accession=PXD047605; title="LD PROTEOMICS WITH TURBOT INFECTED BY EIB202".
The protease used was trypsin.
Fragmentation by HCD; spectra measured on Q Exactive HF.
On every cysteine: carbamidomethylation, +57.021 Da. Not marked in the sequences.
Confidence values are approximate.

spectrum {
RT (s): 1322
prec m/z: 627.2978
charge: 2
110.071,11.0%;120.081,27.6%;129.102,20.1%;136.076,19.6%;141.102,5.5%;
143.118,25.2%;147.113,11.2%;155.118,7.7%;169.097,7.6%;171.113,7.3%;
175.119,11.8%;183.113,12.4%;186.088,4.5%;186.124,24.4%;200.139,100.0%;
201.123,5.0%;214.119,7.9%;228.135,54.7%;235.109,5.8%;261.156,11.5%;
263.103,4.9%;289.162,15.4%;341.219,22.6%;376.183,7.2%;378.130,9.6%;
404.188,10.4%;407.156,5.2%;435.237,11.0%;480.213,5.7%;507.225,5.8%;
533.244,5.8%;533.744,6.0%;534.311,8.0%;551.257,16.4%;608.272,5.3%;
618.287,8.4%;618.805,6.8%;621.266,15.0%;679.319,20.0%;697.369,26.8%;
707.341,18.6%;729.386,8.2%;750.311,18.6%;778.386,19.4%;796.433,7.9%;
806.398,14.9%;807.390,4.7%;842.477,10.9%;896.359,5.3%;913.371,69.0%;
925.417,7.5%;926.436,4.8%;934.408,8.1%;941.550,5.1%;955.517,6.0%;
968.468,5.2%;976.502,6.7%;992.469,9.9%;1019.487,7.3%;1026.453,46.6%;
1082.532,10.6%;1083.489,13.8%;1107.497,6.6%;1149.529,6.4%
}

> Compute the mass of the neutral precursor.
Applying (m/z − 1.00728) × 2 yields 1252.581 Da.

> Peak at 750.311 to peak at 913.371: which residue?
Between the peaks lies a gap of 163.060, matching tyrosine (Y), for which the residue mass is 163.063.

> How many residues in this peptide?
Number of residues: 10.

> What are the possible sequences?
NLIYENMDNK (very strong)

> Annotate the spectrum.
y1-H2O (129.102) | Imm-Y (136.076) | y1 (147.113) | a2 (200.139) | b2 (228.135) | y2 (261.156) | b3 (341.219) | y3 (376.183) | int. YEN (407.156) | y4 (507.225) | precursor-H2O 2+ (618.287) | y5 (621.266) | y6 (750.311) | y7 (913.371) | y8 (1026.453)
Likely interfering peptide: ATDGNVYVPYR, 2+, precursor 627.81. Ions: y1 (175.119) | y3 (435.237) | y5 (697.369) | y6 (796.433) | y9 (1082.532)